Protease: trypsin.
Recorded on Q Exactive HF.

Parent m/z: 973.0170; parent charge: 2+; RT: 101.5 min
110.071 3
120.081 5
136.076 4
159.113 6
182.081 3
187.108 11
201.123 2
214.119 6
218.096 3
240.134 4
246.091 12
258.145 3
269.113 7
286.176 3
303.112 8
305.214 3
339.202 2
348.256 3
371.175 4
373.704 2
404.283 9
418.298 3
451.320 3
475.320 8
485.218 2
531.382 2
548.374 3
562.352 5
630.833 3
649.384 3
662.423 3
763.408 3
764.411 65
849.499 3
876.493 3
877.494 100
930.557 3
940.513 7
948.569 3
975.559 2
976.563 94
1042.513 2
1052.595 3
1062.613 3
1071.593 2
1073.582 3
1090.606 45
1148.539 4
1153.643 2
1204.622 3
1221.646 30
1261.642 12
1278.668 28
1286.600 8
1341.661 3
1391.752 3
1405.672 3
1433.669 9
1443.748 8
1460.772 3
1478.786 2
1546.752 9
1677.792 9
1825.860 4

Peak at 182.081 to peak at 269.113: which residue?
It works out to 87.032, which fits serine (S) (residue mass 87.032).

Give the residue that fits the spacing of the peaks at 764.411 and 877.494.
Measured gap 113.083 versus residue mass 113.084: a match to leucine or isoleucine (L/I).

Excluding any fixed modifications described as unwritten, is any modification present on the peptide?
Yes - a TMTpro tag on the N-terminus.

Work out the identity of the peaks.
y1 +Y 182.081 | y2 +S 269.113 | b1 +(+304.21)-V 404.283 | b2 +A 475.320 | b3 +S 562.352 | b4 +S 649.384 | b5 +D 764.411 | b6 +L 877.494 | b7 +V 976.563 | b8 +N 1090.606 | b9 +M 1221.646 | b10 +G 1278.668 | b11 +I 1391.752 | b12 +S 1478.786 | b8-17 1073.582 | b9-17 1204.622 | b10-17 1261.642 | b12-18 1460.772 | a6 849.499 | a7 948.569 | a8 1062.613 | internal SV-28 159.113 | internal SV 187.108 | internal IS 201.123 | internal VN 214.119 | internal NM-28 218.096 | internal GIS-18 240.134 | internal NM 246.091 | internal GIS 258.145 | internal SVV 286.176 | internal NMG 303.112 | imm Y 136.076 | tag ion 305.214

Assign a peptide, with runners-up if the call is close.
(+304.21)-VASSDLVNMGISVVSY
Conf.: almost certain

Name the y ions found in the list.
y1 and y2.

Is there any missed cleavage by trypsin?
There are none.

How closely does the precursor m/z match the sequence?
Calculation gives m/z 973.0172, hence an error of -0.2 ppm.